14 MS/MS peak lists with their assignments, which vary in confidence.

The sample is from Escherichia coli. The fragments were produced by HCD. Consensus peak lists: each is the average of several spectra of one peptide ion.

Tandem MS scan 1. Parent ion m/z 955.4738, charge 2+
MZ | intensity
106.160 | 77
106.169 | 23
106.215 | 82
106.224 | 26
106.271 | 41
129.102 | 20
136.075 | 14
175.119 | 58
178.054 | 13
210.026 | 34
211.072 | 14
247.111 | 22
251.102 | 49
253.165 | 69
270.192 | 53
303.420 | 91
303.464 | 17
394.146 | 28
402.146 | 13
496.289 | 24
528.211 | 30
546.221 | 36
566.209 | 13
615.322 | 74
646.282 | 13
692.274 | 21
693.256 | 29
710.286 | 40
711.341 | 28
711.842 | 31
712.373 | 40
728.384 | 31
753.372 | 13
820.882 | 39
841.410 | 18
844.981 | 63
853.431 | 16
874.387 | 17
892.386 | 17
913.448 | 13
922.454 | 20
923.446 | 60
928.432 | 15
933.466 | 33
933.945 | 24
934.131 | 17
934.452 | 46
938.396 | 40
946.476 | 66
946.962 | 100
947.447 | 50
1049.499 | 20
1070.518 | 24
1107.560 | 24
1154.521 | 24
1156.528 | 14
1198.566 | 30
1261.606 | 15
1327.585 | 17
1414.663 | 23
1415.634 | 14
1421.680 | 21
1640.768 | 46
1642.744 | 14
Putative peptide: LRPETNETQEYGFGLR
Estimated confidence: 0.90
Other contenders: none in contention
Explained peaks: 946.962 (prec-NH3^2), 253.165 (b2-NH3), 946.476 (prec-H2O^2), 923.446 (b8-H2O), 175.119 (y1), 270.192 (b2), 1640.768 (y14), 712.373 (y6), 820.882 (y14^2), 1198.566 (b10), 1070.518 (y9), 496.289 (b4), 1414.663 (y12), 841.410 (y7), 136.075 (Imm-Y)

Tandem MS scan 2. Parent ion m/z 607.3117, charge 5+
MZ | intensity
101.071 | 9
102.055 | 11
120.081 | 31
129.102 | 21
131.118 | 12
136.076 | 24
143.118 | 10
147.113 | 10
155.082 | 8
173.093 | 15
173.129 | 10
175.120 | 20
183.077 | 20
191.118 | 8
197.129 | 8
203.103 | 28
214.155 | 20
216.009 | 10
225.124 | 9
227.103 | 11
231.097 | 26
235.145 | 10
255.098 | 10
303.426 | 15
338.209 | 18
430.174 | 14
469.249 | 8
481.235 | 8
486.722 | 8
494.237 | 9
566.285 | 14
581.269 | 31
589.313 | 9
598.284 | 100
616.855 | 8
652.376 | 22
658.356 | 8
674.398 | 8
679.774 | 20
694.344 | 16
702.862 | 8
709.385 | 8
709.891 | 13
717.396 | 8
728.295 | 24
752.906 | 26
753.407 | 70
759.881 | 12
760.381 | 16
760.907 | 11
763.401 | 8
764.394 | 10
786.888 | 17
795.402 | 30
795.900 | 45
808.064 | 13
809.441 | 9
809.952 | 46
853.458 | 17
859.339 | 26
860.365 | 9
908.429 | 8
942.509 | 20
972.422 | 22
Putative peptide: LQQAGIDVSHGLM[Oxidation]M[Oxidation]SEAEQLNKGFLKR
Estimated confidence: 0.60
Other contenders: none in contention
Explained peaks: 120.081 (Imm-F), 652.376 (y11^2), 214.155 (a2), 175.120 (y1), 808.064 (y21^3), 102.055 (Imm-E), 225.124 (b2-NH3), 101.071 (Imm-Q), 616.855 (y10^2), 481.235 (b5-NH3)

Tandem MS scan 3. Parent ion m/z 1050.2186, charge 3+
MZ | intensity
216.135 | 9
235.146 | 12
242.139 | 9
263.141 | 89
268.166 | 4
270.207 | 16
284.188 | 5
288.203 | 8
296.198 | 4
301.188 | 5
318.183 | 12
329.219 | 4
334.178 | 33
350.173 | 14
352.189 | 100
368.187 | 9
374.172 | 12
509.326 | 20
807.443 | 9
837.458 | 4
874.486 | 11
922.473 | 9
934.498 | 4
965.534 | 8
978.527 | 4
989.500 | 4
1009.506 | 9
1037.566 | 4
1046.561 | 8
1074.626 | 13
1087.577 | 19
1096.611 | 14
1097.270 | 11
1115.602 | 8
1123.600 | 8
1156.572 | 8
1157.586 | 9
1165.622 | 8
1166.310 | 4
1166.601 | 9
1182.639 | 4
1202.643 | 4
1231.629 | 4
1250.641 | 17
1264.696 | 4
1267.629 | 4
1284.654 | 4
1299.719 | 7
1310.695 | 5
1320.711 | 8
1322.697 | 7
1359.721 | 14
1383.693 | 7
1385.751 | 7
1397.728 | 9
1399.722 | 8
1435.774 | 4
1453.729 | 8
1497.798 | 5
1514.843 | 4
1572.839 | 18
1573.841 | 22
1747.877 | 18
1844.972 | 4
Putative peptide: LSDVDTTPVVVN[Deamidated]GVVFALAYN[Deamidated]GNLTALDLR
Estimated confidence: 0.50
Other contenders: LSDVDTTPVVVN[Deamidated]GVVFALAYNGN[Deamidated]LTALDLR (0.05)
Explained peaks under the best match: 1087.577 (y10), 1250.641 (y11), 1009.506 (b10-H2O), 1397.728 (b14), 288.203 (y2)

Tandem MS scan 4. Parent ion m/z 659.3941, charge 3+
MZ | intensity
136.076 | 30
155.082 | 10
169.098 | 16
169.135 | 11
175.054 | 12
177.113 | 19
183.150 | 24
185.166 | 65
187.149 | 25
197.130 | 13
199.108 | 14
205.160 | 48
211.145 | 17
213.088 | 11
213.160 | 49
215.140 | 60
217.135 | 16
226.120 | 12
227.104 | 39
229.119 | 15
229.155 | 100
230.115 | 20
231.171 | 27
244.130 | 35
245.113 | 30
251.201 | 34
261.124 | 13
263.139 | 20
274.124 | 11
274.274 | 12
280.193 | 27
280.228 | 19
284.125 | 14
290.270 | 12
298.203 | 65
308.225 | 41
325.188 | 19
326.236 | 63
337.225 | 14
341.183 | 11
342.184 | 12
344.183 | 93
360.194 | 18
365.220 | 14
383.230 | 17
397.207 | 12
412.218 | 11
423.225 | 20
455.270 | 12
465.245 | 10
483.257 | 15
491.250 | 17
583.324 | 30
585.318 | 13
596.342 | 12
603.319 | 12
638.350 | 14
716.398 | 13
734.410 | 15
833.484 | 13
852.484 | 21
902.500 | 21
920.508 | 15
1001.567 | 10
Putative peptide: LVYGSTLVSVLSASIAALVL
Estimated confidence: 0.90
Other contenders: none in contention
Explained peaks: 185.166 (a2), 213.160 (b2), 136.076 (Imm-Y), 231.171 (y2), 902.500 (b9-H2O), 734.410 (b7), 920.508 (b9), 833.484 (b8), 716.398 (b7-H2O), 603.319 (b6-H2O), 1001.567 (b10-H2O)

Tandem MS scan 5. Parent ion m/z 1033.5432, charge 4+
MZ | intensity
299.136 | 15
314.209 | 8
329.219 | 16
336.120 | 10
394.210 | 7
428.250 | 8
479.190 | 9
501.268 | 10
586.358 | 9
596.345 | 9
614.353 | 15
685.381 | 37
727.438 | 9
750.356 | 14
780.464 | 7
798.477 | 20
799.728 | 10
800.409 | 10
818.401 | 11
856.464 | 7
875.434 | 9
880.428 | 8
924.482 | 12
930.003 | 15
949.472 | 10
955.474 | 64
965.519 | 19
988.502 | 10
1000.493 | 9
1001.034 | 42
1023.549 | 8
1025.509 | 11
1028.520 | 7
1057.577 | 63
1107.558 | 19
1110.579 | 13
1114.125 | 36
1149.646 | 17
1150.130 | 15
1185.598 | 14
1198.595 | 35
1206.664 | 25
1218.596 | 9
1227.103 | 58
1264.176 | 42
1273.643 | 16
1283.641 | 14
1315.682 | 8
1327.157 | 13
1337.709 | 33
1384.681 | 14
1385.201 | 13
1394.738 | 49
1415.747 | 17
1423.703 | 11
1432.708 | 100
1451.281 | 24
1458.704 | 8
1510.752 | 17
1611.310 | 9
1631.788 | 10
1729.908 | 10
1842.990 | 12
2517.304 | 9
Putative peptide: LSGVSGILAITVGVPNSLGPGELLQHYGTDEQKDHYLPR
Estimated confidence: 0.90
Other contenders: none in contention
Explained peaks: 1432.708 (y25^2), 955.474 (y25^3), 1227.103 (y21^2), 685.381 (y5), 1198.595 (y20^2), 798.477 (b9), 1510.752 (y27^2), 614.353 (b7), 299.136 (int PNS), 1283.641 (y22^2), 1185.598 (y9), 1327.157 (y23^2), 818.401 (y21^3), 1423.703 (y25-H2O^2), 988.502 (y26^3), 800.409 (y6), 501.268 (b6), 586.358 (a7), 1218.596 (y21-NH3^2), 596.345 (b7-H2O), 727.438 (b8), 1000.493 (y16^2), 1458.704 (y12), 314.209 (int ITV), 780.464 (b9-H2O)

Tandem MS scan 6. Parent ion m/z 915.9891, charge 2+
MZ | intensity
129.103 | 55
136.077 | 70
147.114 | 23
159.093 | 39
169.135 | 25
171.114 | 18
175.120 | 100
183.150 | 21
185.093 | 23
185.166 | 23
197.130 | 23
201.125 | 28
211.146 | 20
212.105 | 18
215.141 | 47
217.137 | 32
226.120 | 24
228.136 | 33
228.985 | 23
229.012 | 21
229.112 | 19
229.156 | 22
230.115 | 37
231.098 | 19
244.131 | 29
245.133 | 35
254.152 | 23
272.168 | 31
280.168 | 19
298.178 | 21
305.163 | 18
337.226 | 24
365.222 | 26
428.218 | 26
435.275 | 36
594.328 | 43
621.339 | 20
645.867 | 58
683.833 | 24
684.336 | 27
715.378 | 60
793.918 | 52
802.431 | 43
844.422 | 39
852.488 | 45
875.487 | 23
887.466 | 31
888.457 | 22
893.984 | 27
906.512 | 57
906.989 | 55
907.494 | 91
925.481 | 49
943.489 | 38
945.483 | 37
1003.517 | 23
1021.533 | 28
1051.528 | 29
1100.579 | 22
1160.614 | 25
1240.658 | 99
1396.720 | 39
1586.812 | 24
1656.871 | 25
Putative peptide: LNPSEIRDALTGELFR
Estimated confidence: 0.90
Other contenders: none in contention
Explained peaks: 175.120 (y1), 907.494 (prec-H2O^2 iso1), 645.867 (y11^2), 906.512 (y8), 906.989 (prec-H2O^2), 793.918 (y14-NH3^2), 925.481 (b8), 802.431 (y14^2), 1396.720 (b13), 435.275 (y3), 228.136 (b2), 1021.533 (y9), 1160.614 (y10-NH3), 1656.871 (b15), 621.339 (y5), 305.163 (y2-NH3)

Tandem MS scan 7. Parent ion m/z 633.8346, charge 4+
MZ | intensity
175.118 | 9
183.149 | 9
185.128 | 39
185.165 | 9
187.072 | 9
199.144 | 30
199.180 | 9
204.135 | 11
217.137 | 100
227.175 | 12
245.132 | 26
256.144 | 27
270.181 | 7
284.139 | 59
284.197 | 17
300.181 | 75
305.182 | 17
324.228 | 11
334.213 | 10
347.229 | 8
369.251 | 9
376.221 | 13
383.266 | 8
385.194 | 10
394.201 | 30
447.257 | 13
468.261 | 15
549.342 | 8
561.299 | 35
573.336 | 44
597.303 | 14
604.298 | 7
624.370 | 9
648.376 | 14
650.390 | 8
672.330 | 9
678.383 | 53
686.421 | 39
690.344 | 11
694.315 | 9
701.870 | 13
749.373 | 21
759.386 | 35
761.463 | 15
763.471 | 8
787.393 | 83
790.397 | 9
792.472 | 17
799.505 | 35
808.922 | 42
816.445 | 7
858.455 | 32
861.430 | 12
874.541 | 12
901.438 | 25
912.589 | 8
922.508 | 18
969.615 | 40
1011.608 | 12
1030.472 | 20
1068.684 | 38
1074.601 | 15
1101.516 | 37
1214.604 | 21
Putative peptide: MIPAPLLGEIPWLAENPENAATGK
Estimated confidence: 0.99
Other contenders: none in contention
Explained peaks: 217.137 (a2), 787.393 (y8), 1101.516 (y11), 561.299 (y6), 394.201 (y8^2), 245.132 (b2), 901.438 (y9), 1214.604 (y12), 749.373 (y14^2), 1030.472 (y10), 922.508 (b9), 305.182 (y3), 284.197 (int LLG), 468.261 (int PWLA), 597.303 (int PWLAE), 376.221 (y4), 447.257 (y5), 861.430 (y16-H2O^2), 690.344 (y7), 204.135 (y2), 324.228 (int PLL), 385.194 (y8-H2O^2), 672.330 (y7-H2O), 549.342 (int PAPLLG)

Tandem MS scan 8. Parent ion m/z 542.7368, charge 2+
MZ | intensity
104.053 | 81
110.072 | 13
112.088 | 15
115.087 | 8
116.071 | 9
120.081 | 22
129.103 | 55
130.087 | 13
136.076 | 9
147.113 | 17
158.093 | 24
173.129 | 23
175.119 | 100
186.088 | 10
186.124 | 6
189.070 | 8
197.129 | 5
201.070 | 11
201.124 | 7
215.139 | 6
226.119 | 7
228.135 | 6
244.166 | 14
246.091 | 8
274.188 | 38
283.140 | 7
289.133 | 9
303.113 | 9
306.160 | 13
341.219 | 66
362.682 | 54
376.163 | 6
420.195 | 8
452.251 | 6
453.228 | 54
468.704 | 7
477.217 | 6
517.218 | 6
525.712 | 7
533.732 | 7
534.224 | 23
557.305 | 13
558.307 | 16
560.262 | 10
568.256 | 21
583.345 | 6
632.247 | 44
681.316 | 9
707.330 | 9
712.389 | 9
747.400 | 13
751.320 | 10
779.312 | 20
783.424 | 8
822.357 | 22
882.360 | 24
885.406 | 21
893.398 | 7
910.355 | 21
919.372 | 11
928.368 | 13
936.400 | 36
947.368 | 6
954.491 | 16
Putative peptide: MNDRDFMR
Estimated confidence: 0.99
Other contenders: none in contention
Explained peaks: 175.119 (y1), 104.053 (Imm-M), 453.228 (y3), 362.682 (y5^2), 632.247 (b5), 936.400 (y7-NH3), 882.360 (a7), 158.093 (y1-NH3), 534.224 (prec-NH3^2), 120.081 (Imm-F), 822.357 (y6-NH3), 568.256 (y4), 910.355 (b7), 779.312 (b6), 112.088 (Imm-R-NH3), 306.160 (y2), 751.320 (a6), 707.330 (y5-NH3), 289.133 (y2-NH3), 420.195 (y6^2), 246.091 (b2), 468.704 (y7-NH3^2), 533.732 (prec-H2O^2), 517.218 (b4), 477.217 (y7^2)

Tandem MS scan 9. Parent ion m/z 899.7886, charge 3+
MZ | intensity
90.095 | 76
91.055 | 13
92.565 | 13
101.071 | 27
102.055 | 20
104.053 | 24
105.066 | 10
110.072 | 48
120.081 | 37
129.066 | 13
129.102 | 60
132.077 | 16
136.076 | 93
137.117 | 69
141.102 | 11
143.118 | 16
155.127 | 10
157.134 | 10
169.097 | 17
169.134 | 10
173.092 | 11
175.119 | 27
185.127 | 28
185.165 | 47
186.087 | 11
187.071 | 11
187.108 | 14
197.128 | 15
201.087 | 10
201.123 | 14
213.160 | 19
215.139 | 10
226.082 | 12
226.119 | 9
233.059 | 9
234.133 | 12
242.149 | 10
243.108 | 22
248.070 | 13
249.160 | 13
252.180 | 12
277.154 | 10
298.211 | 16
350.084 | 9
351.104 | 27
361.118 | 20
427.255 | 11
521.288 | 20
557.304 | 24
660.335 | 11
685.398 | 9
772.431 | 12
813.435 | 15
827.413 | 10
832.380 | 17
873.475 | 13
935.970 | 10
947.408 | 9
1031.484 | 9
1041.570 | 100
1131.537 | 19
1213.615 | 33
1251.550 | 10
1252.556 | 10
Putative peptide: LVNQGESVAICEQIGDPATSKGPVER
Estimated confidence: 0.90
Other contenders: none in contention
Explained peaks: 1041.570 (y10), 185.165 (a2), 1213.615 (y12), 175.119 (y1), 101.071 (Imm-Q), 557.304 (y5), 102.055 (Imm-E), 521.288 (y10^2), 361.118 (int CEQ), 213.160 (b2), 873.475 (y8), 772.431 (y7), 935.970 (y18^2), 685.398 (y6)

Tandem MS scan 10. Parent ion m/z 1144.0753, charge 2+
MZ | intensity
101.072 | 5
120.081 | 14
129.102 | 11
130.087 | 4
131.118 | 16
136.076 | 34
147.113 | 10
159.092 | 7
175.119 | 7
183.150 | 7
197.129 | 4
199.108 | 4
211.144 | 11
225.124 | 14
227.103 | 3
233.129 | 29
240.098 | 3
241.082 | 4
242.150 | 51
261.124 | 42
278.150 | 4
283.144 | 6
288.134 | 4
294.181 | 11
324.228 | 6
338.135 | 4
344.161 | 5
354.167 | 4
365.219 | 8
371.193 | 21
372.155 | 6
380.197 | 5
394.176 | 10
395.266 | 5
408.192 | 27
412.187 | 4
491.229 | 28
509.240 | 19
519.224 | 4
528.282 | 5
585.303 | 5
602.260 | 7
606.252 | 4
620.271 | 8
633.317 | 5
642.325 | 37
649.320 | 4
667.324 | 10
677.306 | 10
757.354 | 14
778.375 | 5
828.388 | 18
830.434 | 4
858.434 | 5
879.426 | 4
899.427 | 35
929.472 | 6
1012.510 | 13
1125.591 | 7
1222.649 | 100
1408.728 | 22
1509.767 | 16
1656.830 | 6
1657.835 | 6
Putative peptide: LQEPYFTWPLIAADGGYAFK
Estimated confidence: 0.99
Other contenders: none in contention
Explained peaks: 1222.649 (y12), 242.150 (b2), 261.124 (int PY), 642.325 (y6), 899.427 (y9), 136.076 (Imm-Y), 233.129 (int PY-CO), 408.192 (int PYF), 1408.728 (y13), 371.193 (b3), 509.240 (int PYFT), 828.388 (y8), 1509.767 (y14), 120.081 (Imm-F), 757.354 (y7), 225.124 (b2-NH3), 1012.510 (y10), 294.181 (y2), 211.144 (int PL), 129.102 (y1-H2O), 147.113 (y1), 394.176 (int YFT-H2O), 365.219 (y3), 183.150 (int PL-CO), 159.092 (Imm-W), 1125.591 (y11), 1657.835 (y15 iso1), 324.228 (int PLI), 1656.830 (y15), 778.375 (b6), 395.266 (int PLIA), 585.303 (y5), 101.072 (Imm-Q), 528.282 (y4), 354.167 (b3-NH3), 288.134 (int TW), 130.087 (y1-NH3), 199.108 (int EP-CO), 879.426 (b7), 412.187 (int YFT), 227.103 (int EP)

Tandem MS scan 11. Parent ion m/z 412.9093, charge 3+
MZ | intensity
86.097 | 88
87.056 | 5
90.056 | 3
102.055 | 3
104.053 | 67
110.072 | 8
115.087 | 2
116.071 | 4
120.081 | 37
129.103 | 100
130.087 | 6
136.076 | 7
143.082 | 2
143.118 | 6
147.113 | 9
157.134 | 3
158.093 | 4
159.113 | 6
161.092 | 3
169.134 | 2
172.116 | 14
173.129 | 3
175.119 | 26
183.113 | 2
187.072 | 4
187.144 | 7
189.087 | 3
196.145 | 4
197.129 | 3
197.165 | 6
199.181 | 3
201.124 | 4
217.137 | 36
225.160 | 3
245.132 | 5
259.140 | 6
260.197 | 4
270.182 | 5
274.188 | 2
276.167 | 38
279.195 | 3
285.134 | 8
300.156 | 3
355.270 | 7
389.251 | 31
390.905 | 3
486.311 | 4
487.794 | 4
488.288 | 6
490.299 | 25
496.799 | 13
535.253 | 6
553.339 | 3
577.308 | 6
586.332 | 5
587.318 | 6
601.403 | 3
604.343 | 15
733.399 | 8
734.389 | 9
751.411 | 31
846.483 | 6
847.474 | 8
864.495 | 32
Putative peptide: MLKIFNTLTR
Estimated confidence: 0.99
Other contenders: none in contention
Explained peaks: 86.097 (Imm-L/I), 104.053 (Imm-M), 276.167 (y2), 120.081 (Imm-F), 217.137 (a2), 864.495 (y7), 751.411 (y6), 389.251 (y3), 175.119 (y1), 490.299 (y4), 604.343 (y5), 496.799 (y8^2), 734.389 (y6-NH3), 847.474 (y7-NH3), 733.399 (y6-H2O), 355.270 (int LKI), 488.288 (y8-NH3^2), 846.483 (y7-H2O), 587.318 (y5-NH3), 259.140 (y2-NH3), 87.056 (Imm-N), 245.132 (b2), 586.332 (y5-H2O), 486.311 (b4), 158.093 (y1-NH3), 487.794 (y8-H2O^2), 553.339 (y9^2)

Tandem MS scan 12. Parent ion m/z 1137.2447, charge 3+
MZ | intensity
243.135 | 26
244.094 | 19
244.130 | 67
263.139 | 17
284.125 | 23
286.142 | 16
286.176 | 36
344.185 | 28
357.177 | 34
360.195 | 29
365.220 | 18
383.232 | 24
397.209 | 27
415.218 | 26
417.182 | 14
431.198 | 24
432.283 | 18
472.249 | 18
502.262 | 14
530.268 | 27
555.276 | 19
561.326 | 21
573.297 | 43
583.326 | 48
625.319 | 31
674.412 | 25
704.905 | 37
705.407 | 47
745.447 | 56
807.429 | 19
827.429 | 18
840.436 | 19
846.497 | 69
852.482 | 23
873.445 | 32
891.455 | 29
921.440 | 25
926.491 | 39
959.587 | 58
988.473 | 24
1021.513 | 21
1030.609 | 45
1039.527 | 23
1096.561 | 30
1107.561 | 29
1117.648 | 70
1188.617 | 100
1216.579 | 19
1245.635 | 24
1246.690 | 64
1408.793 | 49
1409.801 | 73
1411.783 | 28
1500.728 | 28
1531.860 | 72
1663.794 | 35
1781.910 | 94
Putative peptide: MLDAVIDYLPSPVDVPAINGILDDGKDTPAER
Estimated confidence: 0.90
Other contenders: none in contention
Explained peaks: 1188.617 (y23^2), 1781.910 (y17), 573.297 (y5), 873.445 (y8), 1096.561 (y21^2), 891.455 (y17^2), 1500.728 (y14), 530.268 (b5), 921.440 (b8), 988.473 (y9), 431.198 (b4), 1039.527 (y20-NH3^2), 1216.579 (y11), 807.429 (y15^2), 472.249 (y4), 286.142 (int DAV)

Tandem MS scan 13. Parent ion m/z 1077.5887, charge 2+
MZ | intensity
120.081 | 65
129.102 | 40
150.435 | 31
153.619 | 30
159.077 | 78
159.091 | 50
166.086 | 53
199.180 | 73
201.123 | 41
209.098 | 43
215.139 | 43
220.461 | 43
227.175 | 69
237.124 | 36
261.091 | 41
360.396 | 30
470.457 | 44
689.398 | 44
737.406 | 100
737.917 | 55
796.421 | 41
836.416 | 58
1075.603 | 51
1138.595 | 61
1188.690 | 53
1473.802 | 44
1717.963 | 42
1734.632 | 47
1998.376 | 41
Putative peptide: LLMEQLPHLLVEGMLISAF
Estimated confidence: 0.90
Other contenders: none in contention
Explained peaks: 737.406 (b13^2), 159.077 (int SA), 199.180 (a2), 227.175 (b2), 120.081 (Imm-F), 737.917 (b13^2 iso1), 1188.690 (b10), 166.086 (y1), 1075.603 (b9), 1473.802 (b13), 689.398 (int PHLLVE), 1717.963 (b15), 201.123 (int IS), 261.091 (int ME), 237.124 (y2)

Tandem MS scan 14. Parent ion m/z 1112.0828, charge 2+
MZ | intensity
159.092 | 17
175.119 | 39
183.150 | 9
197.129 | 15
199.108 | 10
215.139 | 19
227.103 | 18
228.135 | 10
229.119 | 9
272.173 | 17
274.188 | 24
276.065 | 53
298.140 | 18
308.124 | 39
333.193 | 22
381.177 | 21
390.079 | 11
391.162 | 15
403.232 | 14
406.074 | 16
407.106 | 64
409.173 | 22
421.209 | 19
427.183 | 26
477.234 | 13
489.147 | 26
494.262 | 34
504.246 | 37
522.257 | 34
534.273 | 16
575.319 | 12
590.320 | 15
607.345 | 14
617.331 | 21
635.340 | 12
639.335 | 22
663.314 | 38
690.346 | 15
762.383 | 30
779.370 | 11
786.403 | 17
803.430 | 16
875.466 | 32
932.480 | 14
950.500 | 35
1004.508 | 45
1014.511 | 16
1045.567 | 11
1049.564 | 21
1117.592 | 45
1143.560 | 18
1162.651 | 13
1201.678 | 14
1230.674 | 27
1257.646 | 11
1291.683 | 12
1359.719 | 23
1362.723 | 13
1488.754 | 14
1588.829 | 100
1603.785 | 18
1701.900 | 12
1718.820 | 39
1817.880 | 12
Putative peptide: LTSGYLPEAEIVFLDEIWK
Estimated confidence: 0.99
Other contenders: none in contention
Explained peaks: 1588.829 (y13), 308.124 (int SGY), 504.246 (b5-H2O), 950.500 (y7), 494.262 (a5), 522.257 (b5), 427.183 (int PEAE), 409.173 (int TSGY), 333.193 (y2), 639.335 (int PEAEIV), 617.331 (b6-H2O), 1049.564 (y8), 215.139 (b2), 421.209 (int SGYL), 298.140 (int PEA), 159.092 (Imm-W), 786.403 (y6-NH3), 803.430 (y6), 690.346 (y5), 197.129 (b2-H2O), 607.345 (a6), 932.480 (b9), 1362.723 (y11), 1162.651 (y9), 1701.900 (y14), 1291.683 (y10), 635.340 (b6), 575.319 (y4)